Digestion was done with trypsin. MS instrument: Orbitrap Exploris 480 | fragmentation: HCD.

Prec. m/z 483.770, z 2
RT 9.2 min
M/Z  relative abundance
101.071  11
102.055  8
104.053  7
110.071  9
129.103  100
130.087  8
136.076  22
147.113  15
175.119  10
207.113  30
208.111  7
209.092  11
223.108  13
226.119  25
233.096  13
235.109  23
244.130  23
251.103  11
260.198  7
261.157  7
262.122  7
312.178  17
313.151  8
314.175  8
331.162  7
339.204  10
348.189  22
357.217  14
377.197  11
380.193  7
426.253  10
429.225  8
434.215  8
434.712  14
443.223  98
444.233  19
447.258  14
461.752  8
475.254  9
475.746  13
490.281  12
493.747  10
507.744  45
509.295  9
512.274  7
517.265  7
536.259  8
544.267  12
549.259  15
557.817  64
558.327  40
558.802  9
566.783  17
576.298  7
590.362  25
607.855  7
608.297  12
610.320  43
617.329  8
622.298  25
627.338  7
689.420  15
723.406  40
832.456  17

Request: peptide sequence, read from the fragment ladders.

The precursor is at m/z 483.770, its charge is 2+, and its neutral mass is 965.525 Da.

From a start of water plus a proton (19.018), the y ions read from the C-terminal end:
y1 147.113: +128.095 = K
y2 261.157: +114.044 = N
y3 348.189: +87.032 = S
y4 447.258: +99.069 = V
y5 610.320: +163.062 = Y
y6 723.406: +113.086 = L/I
From: last y ion; to: whole peptide (MH+); difference: 243.13 = a gap that may be D + K, or R + S (this step gives no order)

From a start of one proton (1.007), the b ions read from the N-terminal end:
b2 244.130: +243.123 = a gap that may be D + K, or R + S (this step gives no order)
b3 357.217: +113.087 = L/I

These singly charged ions give only part of the sequence: (243.123 Da)LYVSNK. Read L as L or I.

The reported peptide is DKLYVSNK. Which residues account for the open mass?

Gap 243.123 -> DK (243.122)
Peptide mass: 965.518 Da (calculated).

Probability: 99%
Interpreted peaks: 129.103 = y1-H2O, 130.087 = y1-NH3, 136.076 = immonium Y, 147.113 = y1, 226.119 = b2-H2O, 244.130 = b2, 261.157 = y2, 331.162 = y3-NH3, 339.204 = b3-H2O, 348.189 = y3, 357.217 = b3, 426.253 = y7++, 447.258 = y4, 475.254 = precursor-NH3++, 610.320 = y5, 723.406 = y6